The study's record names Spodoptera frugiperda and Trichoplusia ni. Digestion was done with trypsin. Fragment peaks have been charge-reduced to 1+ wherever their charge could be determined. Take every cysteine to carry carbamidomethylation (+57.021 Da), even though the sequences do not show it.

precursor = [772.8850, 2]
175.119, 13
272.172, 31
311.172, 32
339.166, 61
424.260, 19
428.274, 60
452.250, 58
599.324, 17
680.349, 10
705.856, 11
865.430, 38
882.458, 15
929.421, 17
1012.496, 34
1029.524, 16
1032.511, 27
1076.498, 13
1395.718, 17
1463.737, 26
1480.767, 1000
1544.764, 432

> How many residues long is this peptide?
Residue count: 13.

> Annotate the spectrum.
175.119 → y(1) +R
272.172 → y(2) +P
428.274 → y(3) +R
339.166 → b(3) +(pyro)-QNI
452.250 → b(4) +L
599.324 → b(5) +F
882.458 → y(8)-CH4SO
929.421 → y(8)-NH3
1029.524 → y(9)-CH4SO
1076.498 → y(9)-NH3
311.172 → a(3)
1544.764 → precursor

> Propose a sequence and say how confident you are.
(pyro)-QNILFGQAM(ox)DRPR
Estimated probability: 99%

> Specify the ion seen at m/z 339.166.
That peak, m/z 339.166, is b(3): the first 3 residues (QNI), charge 1+.

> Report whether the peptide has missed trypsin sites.
No missed sites.

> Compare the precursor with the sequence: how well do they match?
Against the calculated m/z of 772.8855, the error is -0.7 ppm.